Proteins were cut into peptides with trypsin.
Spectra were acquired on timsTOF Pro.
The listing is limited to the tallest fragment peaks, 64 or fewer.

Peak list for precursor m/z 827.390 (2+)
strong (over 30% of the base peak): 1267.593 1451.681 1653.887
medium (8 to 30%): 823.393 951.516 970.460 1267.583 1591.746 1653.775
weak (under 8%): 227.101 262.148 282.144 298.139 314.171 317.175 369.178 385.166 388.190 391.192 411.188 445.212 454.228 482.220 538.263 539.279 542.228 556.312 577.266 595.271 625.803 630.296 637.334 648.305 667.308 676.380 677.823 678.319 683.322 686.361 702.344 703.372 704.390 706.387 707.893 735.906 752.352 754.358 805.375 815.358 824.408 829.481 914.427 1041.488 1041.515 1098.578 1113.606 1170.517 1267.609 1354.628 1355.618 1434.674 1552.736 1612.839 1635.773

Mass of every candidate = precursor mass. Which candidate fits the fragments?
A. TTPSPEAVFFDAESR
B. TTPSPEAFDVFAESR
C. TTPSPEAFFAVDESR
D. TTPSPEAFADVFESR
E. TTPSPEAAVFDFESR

Chosen: D (TTPSPEAFADVFESR). b and y ions matched to peaks: 10 for A, 10 for B, 10 for C, 13 for D and 10 for E.

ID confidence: secure, 99%
Fragment matches:
| m/z | ion |
|---|---|
| 227.10 | internal PE |
| 262.15 | y2 |
| 282.14 | b3-H2O |
| 298.14 | internal PEA |
| 369.18 | b4-H2O |
| 391.19 | y3 |
| 411.19 | internal PSPE |
| 538.26 | y4 |
| 577.27 | y10-NH3 2+ |
| 595.27 | b6-H2O |
| 637.33 | y5 |
| 677.82 | y12 2+ |
| 678.32 | y12 2+ M+1 |
| 752.35 | y6 |
| 805.38 | y7-H2O |
| 823.39 | y7 |
| 970.46 | y8 |
| 1041.49 | y9 |
| 1267.59 | y11 |
| 1354.63 | y12 |
| 1434.67 | y13-NH3 |
| 1451.68 | y13 |
| 1552.74 | y14 |
| 1653.78 | p |